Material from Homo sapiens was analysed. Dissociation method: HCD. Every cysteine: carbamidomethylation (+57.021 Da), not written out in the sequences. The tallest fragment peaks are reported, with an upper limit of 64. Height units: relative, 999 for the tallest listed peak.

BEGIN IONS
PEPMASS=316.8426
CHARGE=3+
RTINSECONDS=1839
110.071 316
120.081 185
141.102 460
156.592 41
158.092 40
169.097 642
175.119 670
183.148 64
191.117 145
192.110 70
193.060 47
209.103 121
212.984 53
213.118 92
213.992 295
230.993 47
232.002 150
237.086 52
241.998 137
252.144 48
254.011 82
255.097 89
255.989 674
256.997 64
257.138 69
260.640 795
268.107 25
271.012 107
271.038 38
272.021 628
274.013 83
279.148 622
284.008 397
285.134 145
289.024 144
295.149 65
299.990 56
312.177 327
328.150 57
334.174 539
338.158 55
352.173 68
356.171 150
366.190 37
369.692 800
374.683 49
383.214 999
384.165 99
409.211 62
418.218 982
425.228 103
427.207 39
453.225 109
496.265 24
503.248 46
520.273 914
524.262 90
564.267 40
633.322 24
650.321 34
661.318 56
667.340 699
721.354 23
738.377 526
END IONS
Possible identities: {"LPAFHAHR": "high, 99%"}
PTMs: none; Elemental formula: C44H65N15O9; Calculated monoisotopic mass: 947.5090 Da; Error: -3.2 ppm; Bond coverage: 7 of 7; From protein: Cytochrome P450 2E1 (CYP2E1, P05181); Organism: Homo sapiens; Residues the ladder does not order: none
Fragment matches:
- Imm-H, 110.071
- Imm-F, 120.081
- internal PA-CO, 141.102
- y(2)++, 156.592
- y(1)-NH3, 158.092
- internal PA, 169.097
- y(1), 175.119
- a(2), 183.148
- y(3)++, 192.110
- internal HA, 209.103
- internal FH-CO, 257.138
- y(4)++, 260.640
- y(7)+++, 279.148
- internal FH, 285.134
- y(2)-NH3, 295.149
- y(2), 312.177
- y(5)++, 334.174
- internal AFH, 356.171
- y(3)-NH3, 366.190
- y(6)++, 369.692
- y(3), 383.214
- y(7)++, 418.218
- internal AFHA, 427.207
- internal PAFH, 453.225
- y(4)-NH3, 503.248
- y(4), 520.273
- internal PAFHA, 524.262
- internal PAFHAH, 661.318
- y(5), 667.340
- y(6)-NH3, 721.354
- y(6), 738.377